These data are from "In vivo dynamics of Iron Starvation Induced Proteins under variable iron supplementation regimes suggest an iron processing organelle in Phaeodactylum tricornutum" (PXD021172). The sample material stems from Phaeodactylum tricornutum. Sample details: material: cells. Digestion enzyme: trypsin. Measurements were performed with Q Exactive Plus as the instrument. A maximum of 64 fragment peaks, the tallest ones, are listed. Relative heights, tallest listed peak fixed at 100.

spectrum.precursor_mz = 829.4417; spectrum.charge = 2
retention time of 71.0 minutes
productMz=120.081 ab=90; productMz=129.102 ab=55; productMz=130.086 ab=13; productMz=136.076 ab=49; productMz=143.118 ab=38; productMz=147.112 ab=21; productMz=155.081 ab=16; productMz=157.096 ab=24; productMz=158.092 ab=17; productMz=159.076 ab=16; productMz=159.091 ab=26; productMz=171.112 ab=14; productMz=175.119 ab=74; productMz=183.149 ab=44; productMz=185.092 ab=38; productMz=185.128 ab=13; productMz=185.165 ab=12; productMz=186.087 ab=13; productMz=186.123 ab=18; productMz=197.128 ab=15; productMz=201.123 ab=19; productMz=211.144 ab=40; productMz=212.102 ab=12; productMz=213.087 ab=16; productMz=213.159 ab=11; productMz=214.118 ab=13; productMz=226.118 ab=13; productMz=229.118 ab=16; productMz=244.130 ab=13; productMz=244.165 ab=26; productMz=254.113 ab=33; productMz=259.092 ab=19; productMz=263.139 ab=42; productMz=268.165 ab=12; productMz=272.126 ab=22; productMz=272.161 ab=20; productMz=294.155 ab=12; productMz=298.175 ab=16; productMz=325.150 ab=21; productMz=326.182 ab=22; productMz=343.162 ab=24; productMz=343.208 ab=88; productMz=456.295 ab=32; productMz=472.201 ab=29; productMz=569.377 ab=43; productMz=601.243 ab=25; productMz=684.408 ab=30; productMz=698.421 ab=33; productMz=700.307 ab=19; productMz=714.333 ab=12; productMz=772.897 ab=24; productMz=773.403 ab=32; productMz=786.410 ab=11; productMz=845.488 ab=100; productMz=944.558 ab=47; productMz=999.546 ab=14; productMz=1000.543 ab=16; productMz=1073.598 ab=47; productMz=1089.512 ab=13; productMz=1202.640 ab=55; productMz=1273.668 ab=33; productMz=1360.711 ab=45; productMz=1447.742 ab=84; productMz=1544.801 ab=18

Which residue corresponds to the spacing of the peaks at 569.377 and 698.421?
Spacing 129.044 -> glutamate (E), residue mass 129.043.

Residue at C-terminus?
Arginine (R)

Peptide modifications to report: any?
No reportable modification.

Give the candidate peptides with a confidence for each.
IPSSAEEVFELLPAR (confidence 99%)

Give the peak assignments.
120.081 = F immonium, 157.096 = internal-PS-CO, 158.092 = y1-NH3, 159.076 = internal-SA, 175.119 = y1, 183.149 = a2, 185.092 = internal-PS, 201.123 = internal-EV-CO, 211.144 = b2, 229.118 = internal-EV, 254.113 = internal-PSS-H2O, 259.092 = internal-EE, 272.126 = internal-PSS, 298.175 = b3, 326.182 = y3-NH3, 343.162 = internal-PSSA, 343.208 = y3, 456.295 = y4, 472.201 = internal-PSSAE, 569.377 = y5, 601.243 = internal-PSSAEE, 698.421 = y6, 714.333 = b7, 772.897 = y14²⁺, 773.403 = y14²⁺ M+1, 845.488 = y7, 944.558 = y8, 1073.598 = y9, 1089.512 = b10, 1202.640 = y10, 1273.668 = y11, 1360.711 = y12, 1447.742 = y13, 1544.801 = y14

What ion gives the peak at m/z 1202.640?
m/z 1202.640 corresponds to y10, i.e. the last 10 residues (EEVFELLPAR), charge 1+.